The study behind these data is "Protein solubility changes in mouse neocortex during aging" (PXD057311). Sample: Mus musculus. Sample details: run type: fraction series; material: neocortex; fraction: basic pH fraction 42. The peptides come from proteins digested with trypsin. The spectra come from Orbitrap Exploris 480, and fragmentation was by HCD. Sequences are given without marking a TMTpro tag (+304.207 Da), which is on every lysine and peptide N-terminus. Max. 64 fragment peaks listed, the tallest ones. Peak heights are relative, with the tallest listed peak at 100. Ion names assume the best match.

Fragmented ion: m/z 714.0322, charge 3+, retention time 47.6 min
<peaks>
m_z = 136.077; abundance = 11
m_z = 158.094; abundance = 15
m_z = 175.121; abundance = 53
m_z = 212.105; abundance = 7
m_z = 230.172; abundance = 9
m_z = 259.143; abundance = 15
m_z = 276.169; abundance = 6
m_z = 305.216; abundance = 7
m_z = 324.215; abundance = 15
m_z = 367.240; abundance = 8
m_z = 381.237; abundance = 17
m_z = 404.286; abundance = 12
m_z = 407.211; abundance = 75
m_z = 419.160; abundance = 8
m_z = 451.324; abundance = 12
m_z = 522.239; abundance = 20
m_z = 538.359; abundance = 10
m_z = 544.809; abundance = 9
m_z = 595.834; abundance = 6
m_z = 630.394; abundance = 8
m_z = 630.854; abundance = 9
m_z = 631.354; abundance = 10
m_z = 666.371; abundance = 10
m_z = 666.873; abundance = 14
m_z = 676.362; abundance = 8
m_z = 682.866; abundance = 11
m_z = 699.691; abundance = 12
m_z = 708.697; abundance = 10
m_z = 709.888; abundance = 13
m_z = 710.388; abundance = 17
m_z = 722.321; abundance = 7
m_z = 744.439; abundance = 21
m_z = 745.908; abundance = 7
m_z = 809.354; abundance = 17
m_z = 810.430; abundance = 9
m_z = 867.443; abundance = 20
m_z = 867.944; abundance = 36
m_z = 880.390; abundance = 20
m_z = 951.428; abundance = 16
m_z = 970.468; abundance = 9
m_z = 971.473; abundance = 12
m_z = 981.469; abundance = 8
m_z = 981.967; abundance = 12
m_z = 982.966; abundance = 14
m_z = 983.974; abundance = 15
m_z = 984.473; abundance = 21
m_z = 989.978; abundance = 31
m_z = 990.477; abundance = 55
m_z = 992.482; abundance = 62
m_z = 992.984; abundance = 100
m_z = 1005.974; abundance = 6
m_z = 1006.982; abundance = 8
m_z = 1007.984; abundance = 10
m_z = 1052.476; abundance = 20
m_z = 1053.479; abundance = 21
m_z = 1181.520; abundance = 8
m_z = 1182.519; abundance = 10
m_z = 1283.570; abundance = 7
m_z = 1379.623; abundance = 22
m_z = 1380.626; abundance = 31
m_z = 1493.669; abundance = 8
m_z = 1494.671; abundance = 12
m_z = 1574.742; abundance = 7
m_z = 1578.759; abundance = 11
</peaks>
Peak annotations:
y1+ +R 175.121
y2+ +T 276.169
y3+ +M 407.211
y4+ +D 522.239
y6+ +AE 722.321
y7+ +S 809.354
y8+ +A 880.390
y9+ +A 951.428
y10+ +T 1052.476
y11+ +E 1181.520
y13+ +PT 1379.623
y14+ +N 1493.669
b1+ +V 404.286
b3++ +SR 324.215
b4++ +N 381.237
b7++ +PTE 544.809
b9++ +TA 630.854
b10++ +A 666.371
b11++ +S 709.888
b14++ +AED 867.443
y1-NH3+ 158.094
y2-NH3+ 259.143
b3-NH3+ 630.394
b4-NH3+ 744.439
intact tag 305.216
b9++ M+1 631.354
b10++ M+1 666.873
b11++ M+1 710.388
b14++ M+1 867.944
y10+ M+1 1053.479
y11+ M+1 1182.519
y13+ M+1 1380.626
y14+ M+1 1494.671
Rank 1: VSRNPTETAASAEDMTR
Confidence: 99%
Next best: none found
Chemical formula: C80[13C]7H147N25[15N]2O33S | Monoisotopic mass: 2139.0551 Da | Mass error: +9.2 ppm | Intensity explained: 54% | Cleavages seen: 13 of 16 | Measured neutral mass: 2139.075 Da | Residues whose order the peaks leave open: S2-R3, P5-T6, A12-E13